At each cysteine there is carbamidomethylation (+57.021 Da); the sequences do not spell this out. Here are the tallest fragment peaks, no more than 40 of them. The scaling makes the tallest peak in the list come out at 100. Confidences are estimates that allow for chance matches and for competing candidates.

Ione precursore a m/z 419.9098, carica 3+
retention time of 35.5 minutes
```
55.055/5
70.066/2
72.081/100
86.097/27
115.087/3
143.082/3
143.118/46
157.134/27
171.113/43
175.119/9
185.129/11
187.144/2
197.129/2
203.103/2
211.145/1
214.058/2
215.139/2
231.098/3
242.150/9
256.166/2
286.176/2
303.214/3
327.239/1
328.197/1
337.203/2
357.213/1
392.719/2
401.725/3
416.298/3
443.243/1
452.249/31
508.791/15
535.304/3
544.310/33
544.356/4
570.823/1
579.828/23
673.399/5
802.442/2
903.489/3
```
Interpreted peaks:
y1	175.12
y2	303.21
y3	416.30
y4	544.36
y5	673.40
y5^2	337.20
y6	802.44
y6^2	401.73
y7	903.49
y7^2	452.25
y8^2	508.79
y9^2	544.31
y10^2	579.83
b2	171.11
b3	242.15
y5-H2O^2	328.20
y6-H2O^2	392.72
y7-H2O^2	443.24
y9-H2O^2	535.30
y10-H2O^2	570.82
a2	143.12
int(AA-CO)	115.09
int(AA)	143.08
int(AI-CO)	157.13
int(AI)	185.13
int(IT-CO)	187.14
int(IT-H2O)	197.13
int(TE-CO)	203.10
int(IT)	215.14
int(TE)	231.10
int(AAI)	256.17
int(AIT)	286.18
int(AAIT)	357.21
imm(V)	72.08
imm(L/I)	86.10
Candidate: VAAITEEQLKR
Estimated confidence: near certain
Other candidates: none in contention
PTMs: none | Monoisotopic mass: 1256.7089 Da | Mass error: -1.0 ppm | Share of listed intensity explained: 97% | Backbone bonds with an ion: 10 of 10 | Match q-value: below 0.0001 | Species: Cryptococcus neoformans | Neutral mass: 1256.708 Da | Residues whose order the peaks leave open: none

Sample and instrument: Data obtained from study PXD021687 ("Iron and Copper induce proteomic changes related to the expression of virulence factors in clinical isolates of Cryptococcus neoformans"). The sample comes from Cryptococcus neoformans VNI. Recorded for this sample: strain: clinical isolate 2807 (VNI); material: cytoplasmic protein extract of yeast cells; medium: minimal medium. Proteolysis: trypsin. Instrument | Q Exactive HF.